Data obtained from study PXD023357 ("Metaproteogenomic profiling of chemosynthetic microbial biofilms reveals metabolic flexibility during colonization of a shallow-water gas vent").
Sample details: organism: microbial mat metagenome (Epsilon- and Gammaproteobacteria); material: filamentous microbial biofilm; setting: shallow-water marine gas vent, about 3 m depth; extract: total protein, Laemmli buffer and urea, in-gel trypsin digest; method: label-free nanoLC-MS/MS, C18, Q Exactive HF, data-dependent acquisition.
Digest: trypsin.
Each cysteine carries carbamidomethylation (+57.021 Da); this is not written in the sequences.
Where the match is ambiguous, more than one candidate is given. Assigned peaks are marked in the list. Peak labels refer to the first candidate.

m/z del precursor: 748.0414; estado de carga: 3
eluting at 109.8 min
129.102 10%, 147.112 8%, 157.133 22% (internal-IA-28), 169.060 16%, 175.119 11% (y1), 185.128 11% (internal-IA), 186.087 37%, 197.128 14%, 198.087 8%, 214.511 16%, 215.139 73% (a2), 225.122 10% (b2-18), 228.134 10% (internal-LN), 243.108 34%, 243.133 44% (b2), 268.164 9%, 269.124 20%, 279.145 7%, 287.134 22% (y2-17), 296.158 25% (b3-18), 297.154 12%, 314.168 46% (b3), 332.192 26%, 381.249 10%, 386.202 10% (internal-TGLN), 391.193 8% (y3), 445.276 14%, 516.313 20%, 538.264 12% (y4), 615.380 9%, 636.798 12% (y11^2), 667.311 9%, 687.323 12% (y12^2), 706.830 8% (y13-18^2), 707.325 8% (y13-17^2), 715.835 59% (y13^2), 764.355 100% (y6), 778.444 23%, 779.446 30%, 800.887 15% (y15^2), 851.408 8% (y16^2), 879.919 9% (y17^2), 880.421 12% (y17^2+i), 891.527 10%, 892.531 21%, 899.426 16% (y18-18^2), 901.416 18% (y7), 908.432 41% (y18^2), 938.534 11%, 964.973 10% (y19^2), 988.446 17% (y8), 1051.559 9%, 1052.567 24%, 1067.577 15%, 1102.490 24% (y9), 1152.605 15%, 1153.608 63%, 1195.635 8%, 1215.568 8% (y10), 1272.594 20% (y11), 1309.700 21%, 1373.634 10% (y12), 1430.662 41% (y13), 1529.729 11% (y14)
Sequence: EIAIGGTAVGTGLNSHPEFSER - 0.50; alternatively EIAIGGTAVGTGINSHPEFSER - 0.50
Precursor neutral mass: 2241.102 Da
Probably mixed in: GQGVTCIYVAIGQK (2+, m/z 747.39): 147.112 = y1 | 186.087 = b2 | 243.108 = b3 | 332.192 = y3 | 445.276 = y4 | 516.313 = y5 | 615.380 = y6 | 778.444 = y7 | 891.527 = y8 | 1051.559 = y9 | 1152.605 = y10